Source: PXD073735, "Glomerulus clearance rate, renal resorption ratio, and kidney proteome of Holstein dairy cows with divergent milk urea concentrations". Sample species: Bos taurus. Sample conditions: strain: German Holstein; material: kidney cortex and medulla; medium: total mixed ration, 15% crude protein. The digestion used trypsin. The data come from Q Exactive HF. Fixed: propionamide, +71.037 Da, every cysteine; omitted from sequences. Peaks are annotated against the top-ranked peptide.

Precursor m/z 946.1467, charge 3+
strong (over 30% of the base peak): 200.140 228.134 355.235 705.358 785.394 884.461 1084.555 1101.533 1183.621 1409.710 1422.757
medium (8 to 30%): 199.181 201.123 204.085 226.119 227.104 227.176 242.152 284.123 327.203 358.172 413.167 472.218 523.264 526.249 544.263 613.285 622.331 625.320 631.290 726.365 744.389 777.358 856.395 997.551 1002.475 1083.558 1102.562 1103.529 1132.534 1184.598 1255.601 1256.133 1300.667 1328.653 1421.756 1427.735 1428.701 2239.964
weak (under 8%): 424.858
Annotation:
523.264,y4
622.331,y5 +V
785.394,y6 +Y
884.461,y7 +V
997.551,y8 +L
1183.621,y10 +GE
1409.710,y12 +PE
705.358,y12^2+
228.134,b2 +NI
327.203,b3 +V
1328.653,b13
1427.735,b14 +V
200.140,a2
1300.667,a13
226.119,int(PAG)
227.104,int(PE)
284.123,int(PEG)
413.167,int(PEGE)
472.218,int(PPYN)
526.249,int(PEGEL)
625.320,int(PEGELV)
Ranking:
#1 NIVPPYNAFSPAGVPEGELVYVNYAR	good, 90%
Mods: none | Theoretical neutral mass: 2835.4232 Da | Bond coverage: 10 of 25 | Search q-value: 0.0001 | Source protein: N-acetylated-alpha-linked acidic dipeptidase 2 (NAALAD2, A0AAA9TAD7) | Location: 146-171 | Protein's organism: Bos taurus